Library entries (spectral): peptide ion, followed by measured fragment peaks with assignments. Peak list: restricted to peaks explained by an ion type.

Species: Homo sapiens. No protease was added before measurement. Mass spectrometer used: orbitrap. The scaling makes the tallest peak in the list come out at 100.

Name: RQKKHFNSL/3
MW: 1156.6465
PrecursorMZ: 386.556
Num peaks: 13
110.071 61 imm. H
112.087 10 imm. R-NH3
120.081 100 imm. F
132.102 26 y1
219.134 9 y2
285.167 7 b2
404.241 9 b6-H2O²⁺
413.246 10 b6²⁺
461.755 7 b7-NH3²⁺
470.268 8 b7²⁺
513.783 9 b8²⁺
541.357 12 b4
660.404 26 b5-H2O
Estimated confidence: confident, 99%